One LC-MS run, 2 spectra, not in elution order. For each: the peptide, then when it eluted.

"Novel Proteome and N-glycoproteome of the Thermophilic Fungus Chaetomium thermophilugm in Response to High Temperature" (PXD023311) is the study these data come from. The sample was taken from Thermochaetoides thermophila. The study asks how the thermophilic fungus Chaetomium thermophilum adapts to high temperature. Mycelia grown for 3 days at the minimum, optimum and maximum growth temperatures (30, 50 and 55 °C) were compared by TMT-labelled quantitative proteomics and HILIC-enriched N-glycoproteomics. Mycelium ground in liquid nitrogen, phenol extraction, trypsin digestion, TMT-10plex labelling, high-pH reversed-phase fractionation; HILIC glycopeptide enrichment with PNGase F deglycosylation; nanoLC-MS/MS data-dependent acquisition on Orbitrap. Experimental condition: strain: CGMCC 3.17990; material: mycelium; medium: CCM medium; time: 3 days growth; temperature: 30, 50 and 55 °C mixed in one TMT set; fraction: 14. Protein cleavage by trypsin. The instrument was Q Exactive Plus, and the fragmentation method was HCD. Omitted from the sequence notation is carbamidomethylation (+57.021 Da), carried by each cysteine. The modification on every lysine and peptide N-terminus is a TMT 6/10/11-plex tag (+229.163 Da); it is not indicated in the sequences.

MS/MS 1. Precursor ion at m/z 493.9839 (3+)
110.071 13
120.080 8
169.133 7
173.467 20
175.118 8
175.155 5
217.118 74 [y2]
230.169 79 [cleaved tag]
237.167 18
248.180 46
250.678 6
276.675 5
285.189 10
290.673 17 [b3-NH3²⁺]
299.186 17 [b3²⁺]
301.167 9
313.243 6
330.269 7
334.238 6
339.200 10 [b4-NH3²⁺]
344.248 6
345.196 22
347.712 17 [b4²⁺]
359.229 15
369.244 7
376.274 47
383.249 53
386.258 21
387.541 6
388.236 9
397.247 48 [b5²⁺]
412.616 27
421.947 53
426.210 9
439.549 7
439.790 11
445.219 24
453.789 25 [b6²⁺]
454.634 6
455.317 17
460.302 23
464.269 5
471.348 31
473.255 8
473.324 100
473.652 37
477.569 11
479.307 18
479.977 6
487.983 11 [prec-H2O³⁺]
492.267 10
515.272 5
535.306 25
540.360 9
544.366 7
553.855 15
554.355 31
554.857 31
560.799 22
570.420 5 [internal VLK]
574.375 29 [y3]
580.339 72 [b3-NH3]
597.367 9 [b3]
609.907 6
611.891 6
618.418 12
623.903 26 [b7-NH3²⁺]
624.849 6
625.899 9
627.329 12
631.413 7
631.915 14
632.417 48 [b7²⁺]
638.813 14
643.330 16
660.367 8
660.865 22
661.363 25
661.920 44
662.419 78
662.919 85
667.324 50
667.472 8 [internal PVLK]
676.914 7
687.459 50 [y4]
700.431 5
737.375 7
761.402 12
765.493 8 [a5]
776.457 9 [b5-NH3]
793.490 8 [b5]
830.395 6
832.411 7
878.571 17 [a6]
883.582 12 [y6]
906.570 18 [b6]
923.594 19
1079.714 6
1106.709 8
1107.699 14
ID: RPNPVLKPT
Match confidence: strong
RT: 12.1 min

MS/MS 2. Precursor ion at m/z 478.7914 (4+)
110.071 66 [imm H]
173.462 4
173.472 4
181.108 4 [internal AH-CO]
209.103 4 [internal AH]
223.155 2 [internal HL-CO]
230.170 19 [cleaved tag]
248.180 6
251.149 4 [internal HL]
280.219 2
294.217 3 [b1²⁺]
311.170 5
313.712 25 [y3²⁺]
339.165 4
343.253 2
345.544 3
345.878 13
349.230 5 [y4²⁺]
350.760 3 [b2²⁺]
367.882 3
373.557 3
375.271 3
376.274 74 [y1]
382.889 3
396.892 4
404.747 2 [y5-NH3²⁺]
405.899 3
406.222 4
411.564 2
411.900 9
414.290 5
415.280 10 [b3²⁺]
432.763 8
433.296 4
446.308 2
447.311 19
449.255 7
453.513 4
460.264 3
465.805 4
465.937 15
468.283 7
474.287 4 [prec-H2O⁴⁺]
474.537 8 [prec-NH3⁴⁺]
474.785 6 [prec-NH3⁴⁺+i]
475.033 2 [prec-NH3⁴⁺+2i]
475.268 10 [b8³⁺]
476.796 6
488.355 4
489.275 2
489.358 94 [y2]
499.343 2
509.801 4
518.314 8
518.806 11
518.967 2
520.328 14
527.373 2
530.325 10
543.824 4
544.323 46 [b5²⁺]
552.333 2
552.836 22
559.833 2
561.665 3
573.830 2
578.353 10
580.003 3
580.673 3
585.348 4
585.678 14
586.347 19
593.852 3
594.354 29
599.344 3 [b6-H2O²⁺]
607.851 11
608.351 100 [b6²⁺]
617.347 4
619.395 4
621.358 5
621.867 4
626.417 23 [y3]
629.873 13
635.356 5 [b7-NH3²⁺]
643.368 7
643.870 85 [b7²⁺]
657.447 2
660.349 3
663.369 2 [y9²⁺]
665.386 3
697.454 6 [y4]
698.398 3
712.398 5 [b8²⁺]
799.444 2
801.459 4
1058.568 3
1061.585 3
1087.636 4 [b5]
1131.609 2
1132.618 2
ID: KLEEQ(+0.98)QAHLK
Match confidence: strong
RT: 13.1 min